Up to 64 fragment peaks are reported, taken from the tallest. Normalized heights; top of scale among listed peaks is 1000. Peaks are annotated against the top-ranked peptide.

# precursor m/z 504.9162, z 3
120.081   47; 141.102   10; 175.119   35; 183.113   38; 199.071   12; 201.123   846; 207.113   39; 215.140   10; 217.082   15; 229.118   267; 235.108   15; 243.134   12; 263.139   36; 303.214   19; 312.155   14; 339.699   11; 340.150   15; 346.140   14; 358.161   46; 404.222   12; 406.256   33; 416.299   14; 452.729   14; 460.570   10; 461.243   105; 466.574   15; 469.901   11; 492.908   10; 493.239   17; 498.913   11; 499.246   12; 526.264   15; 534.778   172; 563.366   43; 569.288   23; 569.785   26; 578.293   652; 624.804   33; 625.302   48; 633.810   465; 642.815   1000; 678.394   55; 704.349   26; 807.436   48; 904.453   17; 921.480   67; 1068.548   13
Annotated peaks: 175.119 -> y_1, 303.214 -> y_2, 416.299 -> y_3, 563.366 -> y_4, 678.394 -> y_5, 339.699 -> y_5²⁺, 807.436 -> y_6, 404.222 -> y_6²⁺, 921.480 -> y_7, 461.243 -> y_7²⁺, 1068.548 -> y_8, 534.778 -> y_8²⁺, 578.293 -> y_9²⁺, 642.815 -> y_10²⁺, 466.574 -> y_11³⁺, 229.118 -> b_2, 358.161 -> b_3, 904.453 -> y_7-NH3, 452.729 -> y_7-NH3²⁺, 526.264 -> y_8-NH3²⁺, 569.288 -> y_9-H2O²⁺, 569.785 -> y_9-NH3²⁺, 633.810 -> y_10-H2O²⁺, 340.150 -> b_3-H2O, 201.123 -> a_2, 498.913 -> parent-H2O³⁺, 499.246 -> parent-NH3³⁺, 199.071 -> internal ES-H2O, 207.113 -> internal SF-CO, 215.140 -> internal LE-CO, 217.082 -> internal ES, 235.108 -> internal SF, 243.134 -> internal LE, 120.081 -> immonium F
Rank 1: DLESFNEDFLKR (99%)
Molecular formula: C67H101N17O23 | Calculated mass: 1511.7256 Da | Error: +0.8 ppm | Matched intensity: 93% | Neutral mass: 1511.727 Da | Order not fixed by the main ion series: none

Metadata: Sample conditions: run type: standard. Dissociation method: HCD. The sample consists of synthetic peptides.